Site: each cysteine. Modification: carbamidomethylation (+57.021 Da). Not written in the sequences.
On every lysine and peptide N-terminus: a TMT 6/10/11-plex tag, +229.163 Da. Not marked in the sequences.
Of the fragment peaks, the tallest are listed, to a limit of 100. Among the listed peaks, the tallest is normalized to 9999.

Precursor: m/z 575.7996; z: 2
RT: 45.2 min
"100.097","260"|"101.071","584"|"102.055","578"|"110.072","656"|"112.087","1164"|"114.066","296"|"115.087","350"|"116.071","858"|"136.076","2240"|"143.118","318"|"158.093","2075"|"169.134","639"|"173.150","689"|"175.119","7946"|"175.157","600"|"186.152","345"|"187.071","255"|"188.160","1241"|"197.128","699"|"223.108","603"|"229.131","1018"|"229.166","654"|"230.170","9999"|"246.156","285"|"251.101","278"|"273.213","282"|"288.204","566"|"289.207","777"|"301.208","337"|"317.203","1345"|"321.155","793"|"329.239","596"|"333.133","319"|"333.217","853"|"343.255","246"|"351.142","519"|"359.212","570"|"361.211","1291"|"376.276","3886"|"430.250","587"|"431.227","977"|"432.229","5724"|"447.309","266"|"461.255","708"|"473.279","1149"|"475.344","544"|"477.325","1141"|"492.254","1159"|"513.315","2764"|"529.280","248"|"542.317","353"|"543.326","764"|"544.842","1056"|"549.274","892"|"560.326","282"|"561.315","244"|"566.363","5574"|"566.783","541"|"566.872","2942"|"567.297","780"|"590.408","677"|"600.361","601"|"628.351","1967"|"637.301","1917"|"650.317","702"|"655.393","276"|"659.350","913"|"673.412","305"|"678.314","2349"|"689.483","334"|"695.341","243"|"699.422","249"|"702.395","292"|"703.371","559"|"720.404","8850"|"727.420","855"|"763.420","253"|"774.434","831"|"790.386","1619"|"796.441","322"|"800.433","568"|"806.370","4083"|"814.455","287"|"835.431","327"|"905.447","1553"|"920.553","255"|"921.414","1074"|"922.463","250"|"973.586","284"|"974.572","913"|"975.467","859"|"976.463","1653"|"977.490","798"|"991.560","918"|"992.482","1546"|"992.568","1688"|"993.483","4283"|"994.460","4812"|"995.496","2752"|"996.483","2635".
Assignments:
mz,ion
175.119,y(1)
246.156,y(2)
473.279,y(4)
659.350,y(6)
790.386,y(7)
361.211,b(1)
492.254,b(2)
549.274,b(3)
678.314,b(4)
806.370,b(5)
905.447,b(6)
976.463,b(7)
158.093,y(1)-NH3
229.131,y(2)-NH3
333.217,a(1)
650.317,a(4)
566.783,p-H2O++
101.071,Imm-Q
102.055,Imm-E
112.087,Imm-R-NH3
230.170,intact tag
Likeliest peptide: MMGEQVAR (almost certain)
Error: +0.8 ppm
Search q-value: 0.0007
Neutral mass: 1149.585 Da
Order taken from the database: none
Further peaks fit a co-eluting peptide: SDPVVSYR, 2+, precursor 576.32. Ions: b(2) 432.229, b(3) 529.280, b(4) 628.351, y(6) 720.404, b(5) 727.420, b(6) 814.455, y(7) 835.431

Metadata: In terms of species, the sample is from Mus musculus. The sample: material: bone marrow myeloid progenitor cells (Lineage- Sca1- Kit+); genotypes mixed: control (Elp3 floxed) and Elp3-deficient (Elp3 floxed vav-iCre), 3 each. Digest: trypsin. The mass spectrometer was Q Exactive.